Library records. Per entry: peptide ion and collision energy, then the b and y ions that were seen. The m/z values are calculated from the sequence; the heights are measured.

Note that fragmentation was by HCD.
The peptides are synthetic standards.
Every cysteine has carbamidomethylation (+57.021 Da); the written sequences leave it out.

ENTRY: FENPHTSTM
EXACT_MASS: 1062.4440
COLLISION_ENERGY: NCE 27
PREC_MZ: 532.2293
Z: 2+
150.058|0.430 [y1];
251.106|0.210 [y2];
277.118|1.000 [b2];
338.138|0.020 [y3];
363.664|0.010 [b6^2+];
391.161|0.180 [b3];
394.174|0.020 [y7^2+];
407.180|0.030 [b7^2+];
439.186|0.040 [y4];
457.704|0.040 [b8^2+];
458.695|0.020 [y8^2+];
488.214|0.030 [b4];
576.245|0.720 [y5];
625.273|0.070 [b5];
673.297|0.590 [y6];
726.321|0.060 [b6];
787.340|0.700 [y7];
813.353|0.090 [b7];
914.400|0.130 [b8];
916.383|0.280 [y8]

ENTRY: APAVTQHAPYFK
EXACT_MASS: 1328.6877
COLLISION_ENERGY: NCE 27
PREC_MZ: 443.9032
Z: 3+
147.113|0.140 [y1];
169.097|0.280 [b2];
240.134|0.060 [b3];
277.652|0.040 [y4^2+];
294.181|0.140 [y2];
353.188|0.280 [b7^2+];
381.700|0.080 [y6^2+];
388.706|0.020 [b8^2+];
445.730|0.020 [y7^2+];
457.245|0.040 [y3];
496.253|0.320 [y8^2+];
545.788|0.340 [y9^2+];
554.297|0.580 [y4];
581.306|1.000 [y10^2+];
625.334|0.280 [y5];
629.833|0.440 [y11^2+];
705.368|0.080 [b7];
762.393|0.180 [y6];
890.452|0.040 [y7];
991.500|0.140 [y8]

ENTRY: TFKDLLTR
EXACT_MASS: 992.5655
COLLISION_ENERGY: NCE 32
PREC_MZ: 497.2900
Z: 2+
175.119|0.390 [y1];
249.123|0.100 [b2];
276.167|0.120 [y2];
373.232|0.340 [y6^2+];
389.251|0.130 [y3];
446.766|0.140 [y7^2+];
502.335|0.410 [y4];
617.362|0.870 [y5];
745.457|1.000 [y6];
892.525|0.060 [y7]

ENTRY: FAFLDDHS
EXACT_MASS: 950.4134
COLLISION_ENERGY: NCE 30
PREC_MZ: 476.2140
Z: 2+
106.050|0.120 [y1];
219.113|0.700 [b2];
243.109|0.270 [y2];
358.136|0.170 [y3];
366.181|0.130 [b3];
367.161|0.120 [y6^2+];
473.163|0.470 [y4];
586.247|0.440 [y5];
733.315|1.000 [y6];
804.352|0.370 [y7]

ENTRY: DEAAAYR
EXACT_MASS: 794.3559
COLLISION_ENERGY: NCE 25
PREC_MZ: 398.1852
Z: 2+
175.119|0.080 [y1];
240.632|0.030 [y4^2+];
245.077|0.540 [b2];
316.114|0.100 [b3];
338.182|0.100 [y2];
387.151|0.020 [b4];
409.219|0.240 [y3];
480.257|0.450 [y4];
551.294|1.000 [y5];
680.336|0.040 [y6]

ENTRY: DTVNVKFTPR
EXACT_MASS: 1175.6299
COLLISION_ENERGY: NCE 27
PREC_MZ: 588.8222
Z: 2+
175.119|0.050 [y1];
217.082|0.350 [b2];
272.172|0.220 [y2];
316.150|0.150 [b3];
324.695|0.030 [y5^2+];
373.219|0.280 [y3];
374.229|0.070 [y6^2+];
430.193|0.450 [b4];
431.251|0.630 [y7^2+];
480.785|0.660 [y8^2+];
520.288|0.700 [y4];
529.262|0.280 [b5];
531.309|0.730 [y9^2+];
648.383|1.000 [y5];
747.451|0.300 [y6];
804.425|0.070 [b7];
861.494|0.480 [y7];
905.473|0.040 [b8];
960.562|0.110 [y8]

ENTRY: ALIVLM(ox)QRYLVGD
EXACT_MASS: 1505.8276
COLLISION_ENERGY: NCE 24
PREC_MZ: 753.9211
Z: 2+
185.128|0.290 [b2];
191.066|0.120 [y2];
290.135|0.500 [y3];
298.213|0.530 [b3];
397.281|0.490 [b4];
403.219|0.140 [y4];
471.284|0.280 [b8^2+];
510.365|0.150 [b5];
552.815|1.000 [b9^2+];
605.318|0.190 [y10^2+];
609.357|0.790 [b10^2+];
658.892|0.470 [b11^2+];
661.860|0.280 [y11^2+];
850.442|0.230 [y7];
997.477|0.380 [y8];
1104.623|0.300 [b9];
1110.561|0.580 [y9];
1209.630|0.440 [y10];
1217.708|0.790 [b10]

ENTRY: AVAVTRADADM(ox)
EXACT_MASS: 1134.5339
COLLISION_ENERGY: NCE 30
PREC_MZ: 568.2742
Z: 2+
166.053|0.270 [y1];
171.113|0.620 [b2];
242.150|0.390 [b3];
281.080|0.190 [y2];
341.218|0.040 [b4];
352.117|0.040 [y3];
598.367|0.030 [b6];
669.404|0.040 [b7];
694.282|0.080 [y6];
784.431|0.140 [b8];
795.330|0.500 [y7];
855.468|0.130 [b9];
894.399|0.330 [y8];
965.436|1.000 [y9];
970.495|0.220 [b10]

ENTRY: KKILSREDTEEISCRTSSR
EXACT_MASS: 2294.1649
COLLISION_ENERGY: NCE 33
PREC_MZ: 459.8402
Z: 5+
129.102|0.420 [b2^2+];
175.119|0.240 [y1];
257.197|0.030 [b2];
262.151|0.180 [y2];
285.136|0.020 [y7^3+];
303.670|0.030 [y5^2+];
324.194|0.020 [b8^3+];
349.183|0.030 [y3];
370.281|0.020 [b3];
383.685|0.110 [y6^2+];
427.201|1.000 [y7^2+];
450.231|0.050 [y4];
483.743|0.410 [y8^2+];
485.788|0.060 [b8^2+];
536.311|0.080 [b9^2+];
548.264|0.280 [y9^2+];
600.833|0.110 [b10^2+];
604.943|0.010 [y15^3+];
612.786|0.030 [y10^2+];
665.354|0.090 [b11^2+]